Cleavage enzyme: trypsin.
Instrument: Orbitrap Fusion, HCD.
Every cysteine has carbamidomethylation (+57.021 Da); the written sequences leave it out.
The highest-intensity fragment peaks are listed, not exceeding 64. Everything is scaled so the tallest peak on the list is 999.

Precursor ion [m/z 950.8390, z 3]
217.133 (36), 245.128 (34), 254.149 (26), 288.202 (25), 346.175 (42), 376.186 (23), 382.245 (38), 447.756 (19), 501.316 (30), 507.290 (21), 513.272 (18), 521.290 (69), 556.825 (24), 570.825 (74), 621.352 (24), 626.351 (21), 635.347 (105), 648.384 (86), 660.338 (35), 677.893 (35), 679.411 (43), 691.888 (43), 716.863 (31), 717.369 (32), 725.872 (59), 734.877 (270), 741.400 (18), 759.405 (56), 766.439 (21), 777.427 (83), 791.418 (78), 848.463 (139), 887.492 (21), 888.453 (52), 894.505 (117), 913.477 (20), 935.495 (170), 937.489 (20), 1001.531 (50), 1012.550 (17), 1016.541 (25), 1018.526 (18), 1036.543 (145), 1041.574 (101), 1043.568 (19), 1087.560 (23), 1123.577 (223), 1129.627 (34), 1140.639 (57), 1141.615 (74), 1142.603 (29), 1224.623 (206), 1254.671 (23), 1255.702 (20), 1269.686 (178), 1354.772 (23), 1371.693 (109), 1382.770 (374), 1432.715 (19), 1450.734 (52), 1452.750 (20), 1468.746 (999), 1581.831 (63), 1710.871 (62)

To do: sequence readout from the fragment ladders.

The precursor sits at m/z 950.8390 with charge 3+, so the neutral mass is 2849.495 Da.

y series, C-terminal end first, starting from the mass of water plus a proton (19.018):
y2 288.202: +269.184 = a mass that would fit L/I + R
y4 501.316: +213.114 = a mass that would fit G + R, or N + V
y5 648.384: +147.068 = F
y6 777.427: +129.043 = E
y7 848.463: +71.036 = A
y8 935.495: +87.032 = S
y9 1036.543: +101.048 = T
y10 1123.577: +87.034 = S
y11 1224.623: +101.046 = T
y12 1371.693: +147.070 = F
y13 1468.746: +97.053 = P
y14 1581.831: +113.085 = L/I
y15 1710.871: +129.040 = E
From: last y ion; to: whole peptide (MH+); difference: 1139.63 = a stretch that the mass alone does not identify

In the b series, reading runs from the N-terminus and begins at a proton (1.007):
b 254.149: +253.142 = a mass that would fit P + R
b 382.245: +128.096 = K
b 679.411: +297.166 = a stretch that the mass alone does not identify
b 766.439: +87.028 = S
b 894.505: +128.066 = Q
b 1041.574: +147.069 = F
b 1140.639: +99.065 = V
b 1269.686: +129.047 = E
b 1382.770: +113.084 = L/I

Together the steps give <253.142>K<297.166>SQFVELPFTSTSAEF<213.114><269.184>, with each open stretch written as its mass. L stands for leucine or isoleucine, which have the same mass.

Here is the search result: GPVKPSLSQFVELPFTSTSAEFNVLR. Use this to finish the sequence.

253.142: GPV, 253.143 by calculation
297.166: PSL, 297.169 by calculation
213.114: NV, 213.111 by calculation
269.184: LR, 269.185 by calculation
Its calculated mass is 2849.496 Da, and the precursor gives 2849.495.

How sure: near certain
Annotation: internal PF-28 217.133, internal PF 245.128, b3 254.149, y2 288.202, internal PFT 346.175, internal FVE 376.186, b4 382.245, b9^2+ 447.756, y4 501.316, b10^2+ 521.290, b11^2+ 570.825, b12^2+ 635.347, y5 648.384, internal PSLSQF 660.338, b7 679.411, b13^2+ 691.888, y13-18^2+ 725.872, y13^2+ 734.877, b8 766.439, y6 777.427, y14^2+ 791.418, y7 848.463, b9 894.505, y8 935.495, y9-18 1018.526, y9 1036.543, b10 1041.574, y10 1123.577, b11 1140.639, y11 1224.623, b12 1269.686, a13 1354.772, y12 1371.693, b13 1382.770, y13-18 1450.734, y13 1468.746, y14 1581.831, y15 1710.871